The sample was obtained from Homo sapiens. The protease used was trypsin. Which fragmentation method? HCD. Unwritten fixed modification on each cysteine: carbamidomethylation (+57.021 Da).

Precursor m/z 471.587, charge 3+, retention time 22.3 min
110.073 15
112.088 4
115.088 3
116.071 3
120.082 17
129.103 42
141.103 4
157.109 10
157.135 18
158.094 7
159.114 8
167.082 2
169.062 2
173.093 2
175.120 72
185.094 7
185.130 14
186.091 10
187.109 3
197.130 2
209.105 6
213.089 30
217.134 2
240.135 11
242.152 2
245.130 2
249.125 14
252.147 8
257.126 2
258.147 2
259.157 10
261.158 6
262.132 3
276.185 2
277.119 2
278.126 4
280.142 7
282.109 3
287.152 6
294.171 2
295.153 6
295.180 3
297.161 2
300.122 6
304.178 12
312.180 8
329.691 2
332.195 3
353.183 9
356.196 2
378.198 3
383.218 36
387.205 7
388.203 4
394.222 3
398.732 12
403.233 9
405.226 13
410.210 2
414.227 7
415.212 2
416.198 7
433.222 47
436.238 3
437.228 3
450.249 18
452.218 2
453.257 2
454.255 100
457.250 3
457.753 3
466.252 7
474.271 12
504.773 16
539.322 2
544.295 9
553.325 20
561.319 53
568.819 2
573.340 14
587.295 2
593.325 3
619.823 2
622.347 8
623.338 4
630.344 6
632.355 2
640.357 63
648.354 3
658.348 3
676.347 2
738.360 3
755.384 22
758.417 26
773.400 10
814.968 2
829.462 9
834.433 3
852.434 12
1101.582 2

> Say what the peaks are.
| m/z | ion |
|---|---|
| 175.120 | y1 |
| 312.180 | y2 |
| 383.218 | y3 |
| 454.255 | y4 |
| 553.325 | y5 |
| 640.357 | y6 |
| 755.384 | y7 |
| 378.198 | y7 2+ |
| 852.434 | y8 |
| 304.178 | b2 |
| 433.222 | b3 |
| 561.319 | b4 |
| 329.691 | b5 2+ |
| 773.400 | b6 |
| 387.205 | b6 2+ |
| 1101.582 | b10 |
| 619.823 | b11 2+ |
| 157.109 | y1-H2O |
| 158.094 | y1-NH3 |
| 294.171 | y2-H2O |
| 295.153 | y2-NH3 |
| 437.228 | y4-NH3 |
| 622.347 | y6-H2O |
| 738.360 | y7-NH3 |
| 834.433 | y8-H2O |
| 287.152 | b2-NH3 |
| 415.212 | b3-H2O |
| 416.198 | b3-NH3 |
| 544.295 | b4-NH3 |
| 276.185 | a2 |
| 405.226 | a3 |
| 159.114 | SV-CO internal |
| 185.094 | PD-CO internal |
| 187.109 | SV internal |
| 209.105 | AH internal |
| 213.089 | PD internal |
| 240.135 | EK-H2O internal |
| 242.152 | VAA internal |
| 249.125 | FE-CO internal |
| 258.147 | EK internal |
| 277.119 | FE internal |
| 280.142 | AAH internal |
| 282.109 | PDS-H2O internal |
| 300.122 | PDS internal |
| 110.073 | immonium H |
| 112.088 | immonium R-NH3 |
| 120.082 | immonium F |

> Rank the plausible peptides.
RFEKPDSVAAHR
Reliability: firm

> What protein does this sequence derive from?
Zinc finger protein 692 (ZNF692, Q9BU19), residues 456 to 467.

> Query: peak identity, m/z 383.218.
At m/z 383.218 the ion is y3, which denotes the last 3 residues (AHR), charge 1+.